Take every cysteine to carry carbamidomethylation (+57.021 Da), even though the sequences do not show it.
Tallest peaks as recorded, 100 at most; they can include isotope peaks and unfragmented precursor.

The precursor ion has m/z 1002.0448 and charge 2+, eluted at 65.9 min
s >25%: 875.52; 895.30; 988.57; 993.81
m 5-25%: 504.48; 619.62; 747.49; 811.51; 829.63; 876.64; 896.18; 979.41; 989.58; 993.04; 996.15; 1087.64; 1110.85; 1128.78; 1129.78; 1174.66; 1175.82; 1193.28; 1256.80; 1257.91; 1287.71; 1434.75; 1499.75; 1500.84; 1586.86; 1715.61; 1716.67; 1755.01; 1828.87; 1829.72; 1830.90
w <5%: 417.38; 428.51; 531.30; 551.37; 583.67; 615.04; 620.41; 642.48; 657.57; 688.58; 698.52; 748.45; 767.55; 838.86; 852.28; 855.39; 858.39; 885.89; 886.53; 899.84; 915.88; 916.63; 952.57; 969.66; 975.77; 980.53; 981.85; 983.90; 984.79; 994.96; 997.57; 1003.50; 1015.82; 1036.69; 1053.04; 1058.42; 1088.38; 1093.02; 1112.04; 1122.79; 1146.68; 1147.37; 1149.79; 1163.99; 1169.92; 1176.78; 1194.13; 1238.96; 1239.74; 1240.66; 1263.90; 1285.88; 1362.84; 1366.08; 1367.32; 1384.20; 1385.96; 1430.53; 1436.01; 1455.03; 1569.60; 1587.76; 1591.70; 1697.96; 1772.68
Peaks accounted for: 417.38 y3 +EIR; 504.48 y4 +S; 747.49 y6 +QD; 875.52 y7 +Q; 988.57 y8 +L; 1087.64 y9 +V; 1174.66 y10 +S; 1287.71 y11 +L; 1434.75 y12 +F; 895.30 y16^2; 829.63 b8; 916.63 b9 +S; 1128.78 b11 +VL; 1256.80 b12 +Q; 1499.75 b14 +QD; 1828.87 b17 +SEI; 551.37 b6-H2O; 811.51 b8-H2O; 997.57 b10-H2O; 1110.85 b11-H2O; 1697.96 b16-H2O; 993.04 p-H2O^2; 748.45 y6 iso1; 876.64 y7 iso1; 989.58 y8 iso1; 1112.04 b11-H2O iso1; 1129.78 b11 iso1; 1175.82 y10 iso1; 1257.91 b12 iso1; 1829.72 b17 iso1
Best match: LTPSGLFLSVLQQDSEIR
Assignment confidence: 0.99
Not ruled out: none in contention
Mass error: +0.8 ppm
Matched intensity: 57%
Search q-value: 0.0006
Measured neutral mass: 2002.075 Da
Residues the ladder does not order: L1-T2, P3-L6, Q13-D14, E16-I17

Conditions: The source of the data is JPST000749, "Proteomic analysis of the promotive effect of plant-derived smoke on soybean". Experimental condition: organism: Glycine max (soybean). Digestion: trypsin. Analysis was carried out on LTQ Orbitrap. Expect fragment mass errors of up to 0.5 m/z.